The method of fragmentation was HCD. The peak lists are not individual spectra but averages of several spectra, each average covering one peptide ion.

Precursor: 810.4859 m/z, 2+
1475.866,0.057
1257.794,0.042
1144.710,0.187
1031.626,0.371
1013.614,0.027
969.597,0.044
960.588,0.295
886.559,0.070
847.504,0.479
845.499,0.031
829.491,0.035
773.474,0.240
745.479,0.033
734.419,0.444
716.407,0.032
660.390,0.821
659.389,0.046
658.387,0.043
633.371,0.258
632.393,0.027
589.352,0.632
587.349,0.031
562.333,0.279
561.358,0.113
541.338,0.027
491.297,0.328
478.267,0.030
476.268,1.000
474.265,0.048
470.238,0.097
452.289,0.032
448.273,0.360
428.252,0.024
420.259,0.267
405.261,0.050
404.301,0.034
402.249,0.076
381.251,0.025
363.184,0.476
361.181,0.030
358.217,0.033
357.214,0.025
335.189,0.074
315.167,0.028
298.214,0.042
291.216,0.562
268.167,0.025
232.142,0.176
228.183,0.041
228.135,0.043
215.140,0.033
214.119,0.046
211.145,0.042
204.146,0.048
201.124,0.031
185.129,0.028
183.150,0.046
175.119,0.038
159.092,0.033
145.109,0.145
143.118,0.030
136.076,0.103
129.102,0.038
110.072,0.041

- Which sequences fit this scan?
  {"(itraq4)-SMLLAILTAAAEK(itraq4)": "almost certain, 99%"}

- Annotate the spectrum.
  {"145.109": "whole tag", "185.129": "internal-LA", "204.146": "a1", "214.119": "internal-AAA", "215.140": "internal-LT", "232.142": "b1", "291.216": "y1", "298.214": "internal-LLA", "315.167": "internal-TAAA", "335.189": "a2", "357.214": "internal-LTAA", "358.217": "internal-MLL", "363.184": "b2", "402.249": "y2-H2O", "420.259": "y2", "448.273": "a3", "474.265": "y3-NH3", "476.268": "b3", "491.297": "y3", "561.358": "a4", "562.333": "y4", "589.352": "b4", "632.393": "a5", "633.371": "y5", "660.390": "b5", "716.407": "y6-H2O", "734.419": "y6", "745.479": "a6", "773.474": "b6", "829.491": "y7-H2O", "847.504": "y7", "886.559": "b7", "960.588": "y8", "969.597": "b8-H2O", "1013.614": "y9-H2O", "1031.626": "y9", "1144.710": "y10", "1257.794": "y11"}

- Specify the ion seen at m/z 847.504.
  m/z 847.504 is y7: the last 7 residues (LTAAAEK), charge 1+.

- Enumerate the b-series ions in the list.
  b1, b2, b3, b4, b5, b6 and b7.

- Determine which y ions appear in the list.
  y1, y2, y3, y4, y5, y6, y7, y8, y9, y10 and y11.